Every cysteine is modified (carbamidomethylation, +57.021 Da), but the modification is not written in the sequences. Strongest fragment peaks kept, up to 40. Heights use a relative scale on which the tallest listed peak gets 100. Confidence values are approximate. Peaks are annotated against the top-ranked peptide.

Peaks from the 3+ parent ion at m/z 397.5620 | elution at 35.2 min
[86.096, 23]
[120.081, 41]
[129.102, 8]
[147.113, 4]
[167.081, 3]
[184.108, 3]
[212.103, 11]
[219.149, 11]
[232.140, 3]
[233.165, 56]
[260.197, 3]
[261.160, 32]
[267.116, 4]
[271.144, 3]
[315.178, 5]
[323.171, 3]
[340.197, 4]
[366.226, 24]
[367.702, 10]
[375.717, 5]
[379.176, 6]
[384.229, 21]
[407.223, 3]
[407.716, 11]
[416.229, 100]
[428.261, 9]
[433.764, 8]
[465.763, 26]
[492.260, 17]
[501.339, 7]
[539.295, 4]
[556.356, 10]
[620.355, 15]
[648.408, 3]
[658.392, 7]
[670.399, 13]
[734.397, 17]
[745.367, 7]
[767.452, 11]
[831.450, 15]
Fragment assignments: 86.10 = imm. L/I, 120.08 = imm. F, 184.11 = int. PN-CO, 212.10 = int. PN, 232.14 = y2, 233.17 = a2, 261.16 = b2, 315.18 = y3-CH4SO, 340.20 = int. PNK, 367.70 = y6^2, 379.18 = y3, 384.23 = y7-CH4SO^2, 407.72 = y7-NH3^2, 416.23 = y7^2, 428.26 = y4-CH4SO, 433.76 = y8-CH4SO^2, 465.76 = y8^2, 492.26 = y4, 539.30 = y9^2, 556.36 = y5-CH4SO, 620.36 = y5, 670.40 = y6-CH4SO, 734.40 = y6, 767.45 = y7-CH4SO, 831.45 = y7
Likeliest peptide: LFVPNKLM[Oxidation]GR (confidence 99%)
Formula: C54H91N15O13S
Calculated monoisotopic mass: 1189.6641 Da
Precursor mass error: +0.0 ppm
Share of listed intensity explained: 83%
Neutral mass: 1189.664 Da
Order taken from the database: G9-R10

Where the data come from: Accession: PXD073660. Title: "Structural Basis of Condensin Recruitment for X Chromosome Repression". The analysed material came from Caenorhabditis elegans. Enzyme: trypsin. The spectra were recorded on Orbitrap Ascend.